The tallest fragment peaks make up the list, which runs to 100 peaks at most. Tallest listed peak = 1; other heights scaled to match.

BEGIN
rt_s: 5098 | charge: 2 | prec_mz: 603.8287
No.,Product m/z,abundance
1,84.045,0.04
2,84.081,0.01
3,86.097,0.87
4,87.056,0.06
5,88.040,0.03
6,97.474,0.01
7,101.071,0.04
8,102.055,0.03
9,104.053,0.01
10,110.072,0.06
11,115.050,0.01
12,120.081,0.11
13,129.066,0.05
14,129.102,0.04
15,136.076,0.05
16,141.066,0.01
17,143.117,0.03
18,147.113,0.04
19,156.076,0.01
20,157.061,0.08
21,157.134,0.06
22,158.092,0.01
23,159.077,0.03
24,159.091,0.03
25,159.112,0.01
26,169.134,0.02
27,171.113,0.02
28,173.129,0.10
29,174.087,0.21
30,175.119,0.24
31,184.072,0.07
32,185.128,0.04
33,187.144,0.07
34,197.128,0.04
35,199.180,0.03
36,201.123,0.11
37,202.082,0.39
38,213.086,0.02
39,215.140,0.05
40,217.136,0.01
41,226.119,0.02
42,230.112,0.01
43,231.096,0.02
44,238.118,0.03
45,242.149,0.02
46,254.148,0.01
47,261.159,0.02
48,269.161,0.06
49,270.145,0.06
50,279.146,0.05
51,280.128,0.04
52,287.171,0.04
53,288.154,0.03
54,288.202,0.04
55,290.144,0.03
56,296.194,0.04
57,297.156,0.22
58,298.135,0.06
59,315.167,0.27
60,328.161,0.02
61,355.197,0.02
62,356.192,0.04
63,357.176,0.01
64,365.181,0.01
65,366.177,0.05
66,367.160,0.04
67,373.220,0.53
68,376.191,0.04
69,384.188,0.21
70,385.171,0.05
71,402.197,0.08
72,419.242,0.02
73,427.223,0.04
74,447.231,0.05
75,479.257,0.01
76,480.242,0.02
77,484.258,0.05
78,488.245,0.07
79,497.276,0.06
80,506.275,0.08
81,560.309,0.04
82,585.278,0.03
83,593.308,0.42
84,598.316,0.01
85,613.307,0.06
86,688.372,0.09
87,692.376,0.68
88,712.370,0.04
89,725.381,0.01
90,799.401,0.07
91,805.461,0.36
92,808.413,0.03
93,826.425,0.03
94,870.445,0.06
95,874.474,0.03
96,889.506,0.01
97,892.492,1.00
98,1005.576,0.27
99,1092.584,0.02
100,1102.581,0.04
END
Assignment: NSLSIVSSMLR
Confidence: 99%
Modifications: none
Monoisotopic mass: 1205.6438 Da
Explained intensity: 66%
Backbone bonds with an ion: 9 of 10
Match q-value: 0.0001
Observed mass: 1205.643 Da
Fragment annotation: y8 at 892.49 | imm. L/I at 86.10 | y6 at 692.38 | y5 at 593.31 | b2 at 202.08 | y7 at 805.46 | b3 at 315.17 | y9 at 1005.58 | y1 at 175.12 | y5++ at 297.16 | b4-H2O at 384.19 | a2 at 174.09 | internal SL at 201.12 | internal SL-CO at 173.13 | y4 at 506.28 | b4 at 402.20 | b2-H2O at 184.07 | b5-H2O at 497.28 | a1 at 87.06 | b4-NH3 at 385.17 | a3 at 287.17 | y2 at 288.20 | y8-H2O at 874.47 | y5-H2O++ at 288.15 | y3 at 419.24 | y1-NH3 at 158.09 | imm. M at 104.05

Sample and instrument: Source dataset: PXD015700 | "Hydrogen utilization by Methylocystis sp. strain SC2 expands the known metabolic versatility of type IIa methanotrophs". Sample from Methylocystis hydrogenophila. Sample details: strain: SC2; material: cells. Proteins were cut into peptides with trypsin. Instrument for these spectra: Q Exactive.